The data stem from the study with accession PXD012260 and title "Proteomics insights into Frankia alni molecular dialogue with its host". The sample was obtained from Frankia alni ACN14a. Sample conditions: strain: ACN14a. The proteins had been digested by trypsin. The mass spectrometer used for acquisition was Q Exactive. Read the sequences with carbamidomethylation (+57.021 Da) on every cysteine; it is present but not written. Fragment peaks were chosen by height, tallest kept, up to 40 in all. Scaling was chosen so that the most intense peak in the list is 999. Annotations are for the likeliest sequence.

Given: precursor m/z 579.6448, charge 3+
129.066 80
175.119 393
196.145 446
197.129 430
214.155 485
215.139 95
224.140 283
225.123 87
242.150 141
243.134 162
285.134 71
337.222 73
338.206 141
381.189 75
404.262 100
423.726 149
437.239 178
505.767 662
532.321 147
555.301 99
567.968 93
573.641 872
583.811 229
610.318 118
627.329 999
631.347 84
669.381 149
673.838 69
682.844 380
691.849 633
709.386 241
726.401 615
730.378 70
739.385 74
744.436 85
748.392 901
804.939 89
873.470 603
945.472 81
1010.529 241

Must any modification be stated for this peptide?
No, nothing to report.

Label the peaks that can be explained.
175.119: y1
214.155: a2
215.139: internal-LE-CO
224.140: b2-H2O
225.123: b2-NH3
242.150: b2
243.134: internal-LE
285.134: internal-HF
337.222: b3-H2O
338.206: b3-NH3
381.189: internal-SGVH
404.262: y3
423.726: b8-H2O(2+)
437.239: y7(2+)
505.767: y8(2+)
532.321: y4
555.301: y9(2+)
573.641: precursor-H2O(3+)
583.811: y10(2+)
610.318: b6-H2O
627.329: y11(2+)
669.381: y5
682.844: y12-H2O(2+)
691.849: y12(2+)
709.386: b7-H2O
726.401: y6
739.385: y13-H2O(2+)
748.392: y13(2+)
804.939: y14(2+)
873.470: y7
1010.529: y8

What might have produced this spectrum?
QLLESGVHFGHQTKR
P(correct): 99%
Also possible: nothing close

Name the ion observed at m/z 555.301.
m/z 555.301 represents y9(2+), namely the last 9 residues (VHFGHQTKR), charge 2+.

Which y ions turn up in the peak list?
y1, y3, y4, y5, y6, y7, y8, y9, y10, y11, y12, y13 and y14.

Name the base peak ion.
The peak at m/z 627.329 belongs to y11(2+), i.e. the last 11 residues (SGVHFGHQTKR), charge 2+.

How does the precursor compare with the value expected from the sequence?
A theoretical m/z of 579.6445 puts the error at +0.4 ppm.